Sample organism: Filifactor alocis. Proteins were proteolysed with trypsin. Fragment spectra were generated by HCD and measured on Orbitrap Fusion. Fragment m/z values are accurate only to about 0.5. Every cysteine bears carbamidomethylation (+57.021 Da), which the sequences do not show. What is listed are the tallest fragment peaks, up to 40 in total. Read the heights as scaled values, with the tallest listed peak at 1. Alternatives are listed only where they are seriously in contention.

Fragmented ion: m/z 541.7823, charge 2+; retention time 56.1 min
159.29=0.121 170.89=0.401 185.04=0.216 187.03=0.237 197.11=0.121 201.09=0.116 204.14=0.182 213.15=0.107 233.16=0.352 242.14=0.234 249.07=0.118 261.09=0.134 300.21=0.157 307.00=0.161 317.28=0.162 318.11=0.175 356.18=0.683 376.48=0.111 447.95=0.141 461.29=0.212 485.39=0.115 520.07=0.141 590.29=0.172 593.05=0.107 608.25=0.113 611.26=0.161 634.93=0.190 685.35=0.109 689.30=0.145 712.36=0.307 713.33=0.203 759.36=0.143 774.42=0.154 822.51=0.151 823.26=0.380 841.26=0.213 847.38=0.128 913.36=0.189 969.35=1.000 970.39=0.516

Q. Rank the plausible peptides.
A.
1. LGAETYMLGK | 99%

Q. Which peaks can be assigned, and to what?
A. {"204.14": "y2", "317.28": "y3", "611.26": "y5", "712.36": "y6", "841.26": "y7", "969.35": "y9", "485.39": "y9(2+)", "170.89": "b2", "242.14": "b3", "187.03": "y2-17", "300.21": "y3-17", "970.39": "y9 iso1"}

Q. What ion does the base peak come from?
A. That's y9 at m/z 969.35, in other words the last 9 residues (GAETYMLGK), charge 1+.